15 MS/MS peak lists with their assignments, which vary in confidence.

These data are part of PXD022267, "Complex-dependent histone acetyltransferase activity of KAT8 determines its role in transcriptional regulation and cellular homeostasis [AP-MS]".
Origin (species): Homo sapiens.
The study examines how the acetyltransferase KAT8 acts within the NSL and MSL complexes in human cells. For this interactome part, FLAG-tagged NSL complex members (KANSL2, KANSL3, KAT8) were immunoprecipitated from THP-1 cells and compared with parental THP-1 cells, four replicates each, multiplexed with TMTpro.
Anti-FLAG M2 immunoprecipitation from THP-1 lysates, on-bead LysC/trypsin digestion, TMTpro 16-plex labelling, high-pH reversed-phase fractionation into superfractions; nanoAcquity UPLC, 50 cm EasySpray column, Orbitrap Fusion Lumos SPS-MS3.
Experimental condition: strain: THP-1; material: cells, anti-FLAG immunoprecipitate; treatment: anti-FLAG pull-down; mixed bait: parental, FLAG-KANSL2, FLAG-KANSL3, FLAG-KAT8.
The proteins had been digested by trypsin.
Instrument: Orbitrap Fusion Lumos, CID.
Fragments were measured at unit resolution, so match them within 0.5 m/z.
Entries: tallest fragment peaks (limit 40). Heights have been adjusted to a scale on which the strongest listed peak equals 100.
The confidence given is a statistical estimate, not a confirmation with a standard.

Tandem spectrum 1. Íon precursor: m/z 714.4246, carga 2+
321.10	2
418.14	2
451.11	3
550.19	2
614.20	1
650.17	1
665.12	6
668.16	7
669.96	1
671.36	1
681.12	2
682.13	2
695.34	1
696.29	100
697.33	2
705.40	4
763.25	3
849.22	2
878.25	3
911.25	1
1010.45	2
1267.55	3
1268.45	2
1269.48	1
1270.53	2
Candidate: (+304.21)-LVMDDVK(+304.21) 75%
Identified fragments: 418.14 b1, 451.11 y1, 550.19 y2, 665.12 y3, 705.40 precursor-H2O(2+), 878.25 b5

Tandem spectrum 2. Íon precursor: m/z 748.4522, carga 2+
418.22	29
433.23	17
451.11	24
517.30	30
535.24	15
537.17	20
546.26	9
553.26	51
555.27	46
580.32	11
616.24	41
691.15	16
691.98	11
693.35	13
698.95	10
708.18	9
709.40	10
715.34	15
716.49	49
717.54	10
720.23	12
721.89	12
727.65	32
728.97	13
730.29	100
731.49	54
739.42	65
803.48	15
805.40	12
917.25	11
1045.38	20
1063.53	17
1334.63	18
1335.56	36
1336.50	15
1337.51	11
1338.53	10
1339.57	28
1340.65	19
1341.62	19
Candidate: (+304.21)-QLQELEK(+304.21) 95%
Mods: a TMTpro tag on the N-terminus and a TMTpro tag on K7 | Precursor error: -0.3 ppm | Intensity explained: 21% | Order not fixed by the main ion series: Q3-E4
Identified fragments: 433.23 b1, 451.11 y1, 546.26 b2, 580.32 y2, 693.35 y3, 739.42 precursor-H2O(2+), 803.48 b4, 805.40 y4-NH3, 1045.38 b6, 1063.53 y6

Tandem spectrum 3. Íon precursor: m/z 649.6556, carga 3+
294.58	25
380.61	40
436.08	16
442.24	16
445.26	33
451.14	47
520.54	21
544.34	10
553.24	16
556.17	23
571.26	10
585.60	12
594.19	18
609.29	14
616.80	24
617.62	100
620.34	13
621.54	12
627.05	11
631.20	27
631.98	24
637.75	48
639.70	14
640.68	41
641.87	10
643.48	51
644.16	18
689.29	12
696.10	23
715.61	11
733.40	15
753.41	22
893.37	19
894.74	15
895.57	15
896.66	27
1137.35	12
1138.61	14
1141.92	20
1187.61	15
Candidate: (+304.21)-HNSYTC(+47.98)EATHK(+304.21) 85%
Mods: a TMTpro tag on the N-terminus, trioxidation on C6 and a TMTpro tag on K11 | Precursor error: +0.0 ppm | Intensity explained: 31% | Order not fixed by the main ion series: S3-C6
Identified fragments: 294.58 y2(2+), 380.61 y4(2+), 442.24 b1, 445.26 y5(2+), 451.14 y1, 556.17 b2, 571.26 y7(2+) or y2-NH3, 594.19 b7(2+), 689.29 y3, 696.10 y9(2+), 753.41 y10(2+), 1187.61 b7

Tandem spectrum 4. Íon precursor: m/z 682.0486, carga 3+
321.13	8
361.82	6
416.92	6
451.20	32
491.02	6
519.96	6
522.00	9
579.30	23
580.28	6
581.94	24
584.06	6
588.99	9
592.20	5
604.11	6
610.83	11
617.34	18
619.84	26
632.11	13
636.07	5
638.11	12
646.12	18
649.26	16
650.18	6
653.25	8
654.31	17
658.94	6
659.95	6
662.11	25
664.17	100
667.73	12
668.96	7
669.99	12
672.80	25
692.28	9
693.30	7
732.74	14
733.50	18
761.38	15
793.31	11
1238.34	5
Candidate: (+304.21)-DLIM(+15.99)TNDDILQK(+304.21) at M+1 99%
Mods: a TMTpro tag on the N-terminus, oxidation on M4 and a TMTpro tag on K12 | Intensity explained: 29% | Protein: Armadillo repeat-containing protein 8 (ARMC8, Q8IUR7) | Location: 591-602 | Organism: Homo sapiens | Order not fixed by the main ion series: D1-M4, T5-D8
Identified fragments: 451.20 y1, 579.30 y2, 580.28 y2+i, 610.83 b8-H2O(2+), 617.34 y8-NH3(2+) or y8-H2O(2+), 619.84 b8(2+), 667.73 b9-H2O(2+) or b9-NH3(2+), 692.28 y3, 732.74 b10(2+), 793.31 b4, 1238.34 b8

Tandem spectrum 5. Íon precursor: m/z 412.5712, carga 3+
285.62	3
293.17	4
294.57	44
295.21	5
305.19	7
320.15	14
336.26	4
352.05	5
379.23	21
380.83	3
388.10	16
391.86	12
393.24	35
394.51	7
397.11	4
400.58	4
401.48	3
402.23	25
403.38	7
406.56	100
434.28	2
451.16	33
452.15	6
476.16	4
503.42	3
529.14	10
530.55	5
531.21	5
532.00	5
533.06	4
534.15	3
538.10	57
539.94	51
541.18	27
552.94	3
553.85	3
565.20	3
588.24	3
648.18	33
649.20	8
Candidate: (+304.21)-GGGGDHK(+304.21) 90%
Mods: a TMTpro tag on the N-terminus and a TMTpro tag on K7 | Precursor error: +0.2 ppm | Intensity explained: 45% | Protein: Nucleolin (NCL, P19338) | Location: 695-701 | Organism: Homo sapiens | Order not fixed by the main ion series: G1-G3, G4-D5
Identified fragments: 294.57 y2(2+), 393.24 b6(2+), 406.56 precursor-H2O(3+), 451.16 y1, 452.15 y1+i, 476.16 b3, 588.24 y2, 648.18 b5, 649.20 b5+i

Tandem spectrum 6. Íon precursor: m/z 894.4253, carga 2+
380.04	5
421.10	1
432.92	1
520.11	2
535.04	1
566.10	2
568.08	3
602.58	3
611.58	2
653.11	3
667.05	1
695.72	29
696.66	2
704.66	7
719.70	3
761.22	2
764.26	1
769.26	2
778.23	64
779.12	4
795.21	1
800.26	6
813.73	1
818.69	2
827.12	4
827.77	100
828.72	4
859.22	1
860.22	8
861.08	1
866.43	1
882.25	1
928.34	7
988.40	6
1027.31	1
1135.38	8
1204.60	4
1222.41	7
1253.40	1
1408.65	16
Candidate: (+304.21)-DDPEVQFSWFVD 99%
Mods: a TMTpro tag on the N-terminus | Precursor error: -0.8 ppm | Intensity explained: 22% | Order not fixed by the main ion series: D1-E4, F10-D12
Identified fragments: 380.04 y3, 566.10 y4, 653.11 y5, 761.22 b4, 800.26 y6, 860.22 b5, 861.08 b5+i, 928.34 y7, 988.40 b6, 1135.38 b7, 1222.41 b8, 1408.65 b9

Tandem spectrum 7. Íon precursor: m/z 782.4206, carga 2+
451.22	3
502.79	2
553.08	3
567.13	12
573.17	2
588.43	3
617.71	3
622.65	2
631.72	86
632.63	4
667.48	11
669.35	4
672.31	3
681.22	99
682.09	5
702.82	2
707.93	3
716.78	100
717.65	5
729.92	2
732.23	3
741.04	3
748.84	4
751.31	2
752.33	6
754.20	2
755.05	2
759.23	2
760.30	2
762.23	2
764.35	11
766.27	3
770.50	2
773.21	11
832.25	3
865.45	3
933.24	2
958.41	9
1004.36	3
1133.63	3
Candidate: (+304.21)-HAGVYTAEEVAL 99%
Mods: a TMTpro tag on the N-terminus | Precursor error: +0.1 ppm | Intensity explained: 76% | Protein: KAT8 regulatory NSL complex subunit 2 (KANSL2, Q9H9L4) | Location: 183-194 | Organism: Homo sapiens | Order not fixed by the main ion series: H1-V4
Identified fragments: 567.13 b8(2+), 631.72 b9(2+), 669.35 b4, 681.22 b10(2+), 716.78 b11(2+), 732.23 y7, 773.21 precursor-H2O(2+), 832.25 b5, 933.24 b6, 1004.36 b7, 1133.63 b8

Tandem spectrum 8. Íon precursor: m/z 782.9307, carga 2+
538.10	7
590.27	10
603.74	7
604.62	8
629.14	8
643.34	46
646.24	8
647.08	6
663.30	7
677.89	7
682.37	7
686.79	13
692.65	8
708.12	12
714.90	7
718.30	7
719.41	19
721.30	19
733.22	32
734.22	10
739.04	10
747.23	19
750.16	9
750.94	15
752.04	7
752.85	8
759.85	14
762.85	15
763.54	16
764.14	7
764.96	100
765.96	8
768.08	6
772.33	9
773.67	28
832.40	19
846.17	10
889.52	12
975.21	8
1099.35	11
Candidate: (+304.21)-TAIELGPLWSSS 85%
Mods: a TMTpro tag on the N-terminus | Precursor error: -0.0 ppm | Intensity explained: 25% | Protein: tRNA (guanine(27)-N(2))-dimethyltransferase (TRMT1L, Q7Z2T5) | Location: 523-534 | Organism: Homo sapiens | Order not fixed by the main ion series: T1-I3, P7-S12
Identified fragments: 590.27 b3, 719.41 b4, 733.22 y7, 734.22 y7+i, 773.67 precursor-H2O(2+), 832.40 b5, 846.17 y8, 889.52 b6, 975.21 y9

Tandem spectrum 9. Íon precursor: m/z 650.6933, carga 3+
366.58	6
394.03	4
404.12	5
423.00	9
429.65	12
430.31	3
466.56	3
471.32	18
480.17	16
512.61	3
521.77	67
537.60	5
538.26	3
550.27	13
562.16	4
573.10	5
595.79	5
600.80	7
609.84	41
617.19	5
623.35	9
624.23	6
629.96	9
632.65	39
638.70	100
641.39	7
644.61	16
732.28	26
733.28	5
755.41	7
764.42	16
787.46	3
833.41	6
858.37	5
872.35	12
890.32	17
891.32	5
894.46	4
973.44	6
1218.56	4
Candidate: (+304.21)-VTGPQATTGTPLVTM(+15.99)R 99%
Mods: a TMTpro tag on the N-terminus and oxidation on M15 | Precursor error: +0.2 ppm | Intensity explained: 59% | Protein: Host cell factor 1 (HCFC1, P51610) | Location: 489-504 | Organism: Homo sapiens | Order not fixed by the main ion series: T2-G3, P4-Q5, P11-V13, T14-R16
Identified fragments: 366.58 y6(2+), 404.12 b1, 423.00 y3, 429.65 b6(2+), 480.17 b7(2+), 521.77 b8-H2O(2+), 550.27 b9-H2O(2+), 562.16 b3, 600.80 b10-H2O(2+), 609.84 b10(2+), 617.19 y5-H2O, 644.61 precursor-H2O(3+), 732.28 y6, 733.28 y6+i, 755.41 b13-H2O(2+), 764.42 b13(2+), 787.46 b5, 833.41 y7, 858.37 b6, 872.35 y8-H2O, 890.32 y8, 891.32 y8+i, 973.44 y9-H2O, 1218.56 b10

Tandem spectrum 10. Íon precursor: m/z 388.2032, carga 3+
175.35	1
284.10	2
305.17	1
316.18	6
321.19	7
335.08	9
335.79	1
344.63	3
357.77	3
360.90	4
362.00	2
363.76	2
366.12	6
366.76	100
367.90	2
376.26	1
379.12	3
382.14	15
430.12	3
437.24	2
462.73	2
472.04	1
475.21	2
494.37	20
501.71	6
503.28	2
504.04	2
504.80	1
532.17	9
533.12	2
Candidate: (+304.21)-GLGHGM(+15.99)DR 99%
Mods: a TMTpro tag on the N-terminus and oxidation on M6 | Precursor error: -0.7 ppm | Intensity explained: 31% | Protein: Heterogeneous nuclear ribonucleoprotein M (HNRNPM, P52272) | Location: 422-429 | Organism: Homo sapiens | Order not fixed by the main ion series: G1-L2, M6-R8
Identified fragments: 316.18 y5(2+), 335.08 b4(2+), 344.63 y6(2+), 363.76 b5(2+), 382.14 precursor-H2O(3+), 475.21 b2, 494.37 y4, 532.17 b3, 533.12 b3+i

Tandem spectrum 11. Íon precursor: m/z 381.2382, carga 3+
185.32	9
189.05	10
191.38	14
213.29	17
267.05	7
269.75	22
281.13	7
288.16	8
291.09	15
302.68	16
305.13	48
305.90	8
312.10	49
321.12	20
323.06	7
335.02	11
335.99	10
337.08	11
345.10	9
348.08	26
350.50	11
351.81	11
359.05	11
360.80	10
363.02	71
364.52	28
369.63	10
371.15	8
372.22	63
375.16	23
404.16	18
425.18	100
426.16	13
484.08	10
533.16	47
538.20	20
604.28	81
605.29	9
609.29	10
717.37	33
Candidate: (+304.21)-VEALLHR 99%
Mods: a TMTpro tag on the N-terminus | Precursor error: -1.1 ppm | Intensity explained: 57% | Protein: KAT8 regulatory NSL complex subunit 2 (KANSL2, Q9H9L4) | Location: 270-276 | Organism: Homo sapiens | Order not fixed by the main ion series: H6-R7
Identified fragments: 213.29 y3(2+), 267.05 b2(2+), 269.75 y4(2+), 305.13 y5(2+), 312.10 y2, 360.80 y6-H2O(2+), 369.63 y6(2+), 375.16 precursor-H2O(3+), 404.16 b1, 425.18 y3, 426.16 y3+i, 533.16 b2, 538.20 y4, 604.28 b3, 605.29 b3+i, 609.29 y5, 717.37 b4

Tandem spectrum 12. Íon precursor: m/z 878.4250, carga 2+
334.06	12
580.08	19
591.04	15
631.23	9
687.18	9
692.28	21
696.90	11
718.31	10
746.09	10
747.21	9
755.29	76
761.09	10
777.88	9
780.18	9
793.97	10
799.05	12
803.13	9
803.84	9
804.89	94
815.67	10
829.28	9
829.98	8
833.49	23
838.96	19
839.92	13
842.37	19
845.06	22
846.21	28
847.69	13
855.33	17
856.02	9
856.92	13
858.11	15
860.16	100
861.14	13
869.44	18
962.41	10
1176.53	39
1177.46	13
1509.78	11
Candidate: (+304.21)-NVLDSEDVWM(+15.99)VE 98%
Mods: a TMTpro tag on the N-terminus and oxidation on M10 | Precursor error: -0.2 ppm | Intensity explained: 19% | Protein: Protein disulfide-isomerase A6 (PDIA6, Q15084) | Location: 173-184 | Organism: Homo sapiens | Order not fixed by the main ion series: N1-L3, D4-S5, D7-V8, W9-M10, V11-E12
Identified fragments: 580.08 y4, 631.23 b3, 718.31 a4, 833.49 b5, 869.44 precursor-H2O(2+), 962.41 b6, 1176.53 b8, 1177.46 b8+i, 1509.78 b10

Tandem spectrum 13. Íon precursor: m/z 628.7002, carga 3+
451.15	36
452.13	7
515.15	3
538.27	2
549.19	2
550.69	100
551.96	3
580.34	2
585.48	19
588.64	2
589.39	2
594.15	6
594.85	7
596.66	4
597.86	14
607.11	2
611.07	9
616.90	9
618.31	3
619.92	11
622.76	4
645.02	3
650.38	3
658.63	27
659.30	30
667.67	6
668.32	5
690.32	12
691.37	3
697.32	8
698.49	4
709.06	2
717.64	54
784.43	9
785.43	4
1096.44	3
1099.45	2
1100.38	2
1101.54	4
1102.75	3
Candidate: (+304.21)-VTGQPQNASFVK(+304.21) 99%
Mods: a TMTpro tag on the N-terminus and a TMTpro tag on K12 | Precursor error: +1.4 ppm | Intensity explained: 70% | Protein: Torsin-1A-interacting protein 1 (TOR1AIP1, Q5JTV8) | Location: 323-334 | Organism: Homo sapiens | Order not fixed by the main ion series: V1-Q4, P5-A8, F10-V11
Identified fragments: 451.15 y1, 452.13 y1+i, 550.69 b8(2+), 585.48 b9-H2O(2+), 597.86 y8(2+), 622.76 precursor-H2O(3+), 658.63 b10-H2O(2+), 690.32 b4 or y10(2+), 697.32 y3, 698.49 y3+i, 717.64 b11(2+), 784.43 y4, 785.43 y4+i, 1100.38 b8

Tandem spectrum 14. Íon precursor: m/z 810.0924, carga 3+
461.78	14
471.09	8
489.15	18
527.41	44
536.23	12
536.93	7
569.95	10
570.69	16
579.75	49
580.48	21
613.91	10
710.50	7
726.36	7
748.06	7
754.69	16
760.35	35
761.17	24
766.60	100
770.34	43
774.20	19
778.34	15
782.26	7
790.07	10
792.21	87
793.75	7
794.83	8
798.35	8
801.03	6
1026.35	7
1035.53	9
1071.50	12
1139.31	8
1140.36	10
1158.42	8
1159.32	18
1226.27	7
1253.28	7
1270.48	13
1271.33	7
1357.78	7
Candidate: (+304.21)-LAPPSSTLSPGSAENNGNANIL 60%
Identified fragments: 489.15 b2, 536.23 b8(2+), 579.75 b9(2+), 770.34 b5, 1026.35 b19-H2O(2+), 1035.53 b19(2+), 1071.50 b8, 1158.42 b9, 1270.48 y13, 1271.33 y13+i

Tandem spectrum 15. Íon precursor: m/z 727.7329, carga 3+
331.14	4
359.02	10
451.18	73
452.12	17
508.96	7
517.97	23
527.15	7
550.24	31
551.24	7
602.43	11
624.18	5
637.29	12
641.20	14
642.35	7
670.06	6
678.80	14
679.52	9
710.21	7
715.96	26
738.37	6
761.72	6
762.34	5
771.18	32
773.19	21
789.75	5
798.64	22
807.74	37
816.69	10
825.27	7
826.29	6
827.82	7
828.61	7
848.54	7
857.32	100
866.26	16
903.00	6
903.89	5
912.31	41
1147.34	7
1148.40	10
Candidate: TSGLPANPSPGPAPQATSVK(+304.21) 90%
Mods: a TMTpro tag on K20 | Precursor error: +0.3 ppm | Intensity explained: 80% | Protein: KAT8 regulatory NSL complex subunit 3 (KANSL3, Q9P2N6) | Location: 765-784 | Organism: Homo sapiens | Order not fixed by the main ion series: T1-L4, P5-A6, P8-S9, P10-A13, P14-A16
Identified fragments: 331.14 a4, 359.02 b4, 451.18 y1, 452.12 y1+i, 517.97 y7(2+), 527.15 b6, 550.24 y2, 551.24 y2+i, 624.18 b7-NH3, 637.29 y3, 641.20 b7, 642.35 b7+i, 678.80 y11(2+), 710.21 a8, 738.37 y4, 771.18 y13(2+), 773.19 b17(2+), 807.74 b18-H2O(2+), 816.69 b18(2+), 825.27 b9, 827.82 y14(2+), 857.32 b19-H2O(2+), 866.26 b19(2+), 903.00 y16-H2O(2+), 912.31 y16(2+), 1147.34 b13